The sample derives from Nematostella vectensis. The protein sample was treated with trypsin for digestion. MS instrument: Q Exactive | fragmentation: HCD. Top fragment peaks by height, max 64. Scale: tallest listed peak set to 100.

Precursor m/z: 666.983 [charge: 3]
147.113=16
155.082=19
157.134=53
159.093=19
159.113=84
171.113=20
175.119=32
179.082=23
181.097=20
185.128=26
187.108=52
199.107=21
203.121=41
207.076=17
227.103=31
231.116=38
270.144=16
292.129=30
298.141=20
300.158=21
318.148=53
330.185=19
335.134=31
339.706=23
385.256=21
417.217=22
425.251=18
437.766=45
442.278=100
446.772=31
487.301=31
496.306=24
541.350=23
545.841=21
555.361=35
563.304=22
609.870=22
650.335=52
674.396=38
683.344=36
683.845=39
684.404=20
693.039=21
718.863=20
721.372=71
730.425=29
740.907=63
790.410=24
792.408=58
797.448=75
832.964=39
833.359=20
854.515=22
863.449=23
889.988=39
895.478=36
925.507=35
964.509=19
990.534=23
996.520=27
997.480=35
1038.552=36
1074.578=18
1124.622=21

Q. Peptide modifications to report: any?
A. None to report.

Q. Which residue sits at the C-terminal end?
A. Lysine, K.

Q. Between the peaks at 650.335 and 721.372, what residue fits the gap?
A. A residue mass of 71.037, that of alanine (A), matches the observed gap of 71.037.

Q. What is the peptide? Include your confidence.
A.
* ALDFEQEMATAAASSSLEK (prob. 99%)

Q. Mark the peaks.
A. y1 = 147.11, a2 = 157.13, b2 = 185.13, b3 = 300.16, y5 = 563.30, y6 = 650.34, y7 = 721.37, y8 = 792.41, b7 = 833.36, y9 = 863.45

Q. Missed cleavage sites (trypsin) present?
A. Missed sites: 0.